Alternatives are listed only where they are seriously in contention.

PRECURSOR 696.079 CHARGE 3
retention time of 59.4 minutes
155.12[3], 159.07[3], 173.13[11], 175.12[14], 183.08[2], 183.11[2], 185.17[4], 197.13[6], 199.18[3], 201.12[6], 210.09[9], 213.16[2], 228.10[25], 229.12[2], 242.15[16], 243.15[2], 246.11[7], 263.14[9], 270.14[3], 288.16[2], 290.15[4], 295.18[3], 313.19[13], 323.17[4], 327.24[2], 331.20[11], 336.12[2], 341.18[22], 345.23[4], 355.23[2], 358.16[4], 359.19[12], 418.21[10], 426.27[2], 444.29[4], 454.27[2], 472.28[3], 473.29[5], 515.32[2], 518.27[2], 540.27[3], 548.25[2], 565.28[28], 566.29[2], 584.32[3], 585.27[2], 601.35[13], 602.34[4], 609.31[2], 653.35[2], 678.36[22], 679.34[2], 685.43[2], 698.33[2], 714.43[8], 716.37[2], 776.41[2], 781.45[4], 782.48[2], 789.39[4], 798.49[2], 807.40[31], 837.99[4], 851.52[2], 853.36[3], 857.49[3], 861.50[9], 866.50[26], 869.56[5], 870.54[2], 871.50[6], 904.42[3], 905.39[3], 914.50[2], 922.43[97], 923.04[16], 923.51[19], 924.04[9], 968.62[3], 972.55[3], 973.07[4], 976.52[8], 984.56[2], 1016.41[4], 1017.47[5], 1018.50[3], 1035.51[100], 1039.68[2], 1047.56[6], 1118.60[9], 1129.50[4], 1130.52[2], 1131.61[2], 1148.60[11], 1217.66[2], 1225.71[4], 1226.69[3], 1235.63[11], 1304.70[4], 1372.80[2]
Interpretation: AAVIGLTK[+28.0313]SVAADFIQQGIR
Assignment confidence: good
Calculated mass: 2085.1946 Da
Matched intensity: 23%
From protein: Dehydrogenase/reductase SDR family member 6 (BDH2, Q9BUT1)
Protein's organism: Homo sapiens
Precursor neutral mass: 2085.215 Da
Order not shown by the fragments: A1-V3, T7-K8, G18-I19
Interpreted peaks: 175.12 -> y1; 345.23 -> y3; 473.29 -> y4; 601.35 -> y5; 714.43 -> y6; 861.50 -> y7; 976.52 -> y8; 1047.56 -> y9; 1118.60 -> y10; 1217.66 -> y11; 1304.70 -> y12; 781.45 -> y14^2; 837.99 -> y15^2; 866.50 -> y16^2; 923.04 -> y17^2; 242.15 -> b3; 355.23 -> b4; 869.56 -> b9; 968.62 -> b10; 1225.71 -> b13; 1372.80 -> b14; 871.50 -> b17^2; 584.32 -> y5-NH3; 857.49 -> y16-H2O^2; 851.52 -> b9-H2O; 426.27 -> b9-H2O^2; 327.24 -> a4

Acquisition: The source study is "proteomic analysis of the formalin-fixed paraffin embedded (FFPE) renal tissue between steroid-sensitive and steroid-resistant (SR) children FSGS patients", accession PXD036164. The material is from Homo sapiens. Pediatric focal segmental glomerulosclerosis patients were compared by steroid response to find proteins and pathways linked to steroid resistance. Formalin-fixed paraffin-embedded renal biopsies from steroid-sensitive and steroid-resistant patients were profiled by label-free LC-MS/MS proteomics. Sample conditions: material: kidney biopsy, formalin-fixed paraffin-embedded; clinical group: focal segmental glomerulosclerosis (children). Digest: trypsin. Precursors were fragmented using HCD; instrument: Q Exactive HF.